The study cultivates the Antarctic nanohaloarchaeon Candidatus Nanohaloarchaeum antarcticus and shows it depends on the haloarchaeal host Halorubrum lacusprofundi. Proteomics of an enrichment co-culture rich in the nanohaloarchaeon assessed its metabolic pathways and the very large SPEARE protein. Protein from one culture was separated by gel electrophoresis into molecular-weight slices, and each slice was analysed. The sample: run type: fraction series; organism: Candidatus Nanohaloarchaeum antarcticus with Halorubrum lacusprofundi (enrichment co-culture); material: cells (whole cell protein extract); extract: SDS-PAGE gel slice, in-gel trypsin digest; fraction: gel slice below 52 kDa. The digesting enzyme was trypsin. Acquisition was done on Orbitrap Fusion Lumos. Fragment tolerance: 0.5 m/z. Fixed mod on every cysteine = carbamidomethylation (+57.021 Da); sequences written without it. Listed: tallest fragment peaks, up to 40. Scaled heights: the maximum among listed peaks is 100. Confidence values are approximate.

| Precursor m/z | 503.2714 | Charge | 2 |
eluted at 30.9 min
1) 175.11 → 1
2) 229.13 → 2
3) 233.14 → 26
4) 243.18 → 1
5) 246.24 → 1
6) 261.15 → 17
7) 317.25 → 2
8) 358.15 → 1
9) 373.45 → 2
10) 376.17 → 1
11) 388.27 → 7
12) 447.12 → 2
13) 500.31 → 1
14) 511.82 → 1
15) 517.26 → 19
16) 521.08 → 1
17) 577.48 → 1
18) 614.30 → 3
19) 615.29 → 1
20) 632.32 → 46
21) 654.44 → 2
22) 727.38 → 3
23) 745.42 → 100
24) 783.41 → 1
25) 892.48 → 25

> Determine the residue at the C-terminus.
R, arginine.

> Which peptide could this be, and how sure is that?
LFLDEAAAR
Match confidence: 0.99
Also possible: n/a

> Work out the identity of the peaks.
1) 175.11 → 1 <y(1)>
2) 229.13 → 2 <none>
3) 233.14 → 26 <a(2)>
4) 243.18 → 1 <b(2)-H2O>
5) 246.24 → 1 <none>
6) 261.15 → 17 <b(2)>
7) 317.25 → 2 <y(3)>
8) 358.15 → 1 <none>
9) 373.45 → 2 <y(7)++>
10) 376.17 → 1 <none>
11) 388.27 → 7 <y(4)>
12) 447.12 → 2 <none>
13) 500.31 → 1 <none>
14) 511.82 → 1 <none>
15) 517.26 → 19 <y(5)>
16) 521.08 → 1 <none>
17) 577.48 → 1 <none>
18) 614.30 → 3 <y(6)-H2O>
19) 615.29 → 1 <none>
20) 632.32 → 46 <y(6)>
21) 654.44 → 2 <none>
22) 727.38 → 3 <y(7)-H2O>
23) 745.42 → 100 <y(7)>
24) 783.41 → 1 <none>
25) 892.48 → 25 <y(8)>

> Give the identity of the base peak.
Identity of m/z 745.42: y(7) - the last 7 residues (LDEAAAR), charge 1+.

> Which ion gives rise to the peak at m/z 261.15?
The signal at m/z 261.15 corresponds to b(2), namely the first 2 residues (LF), charge 1+.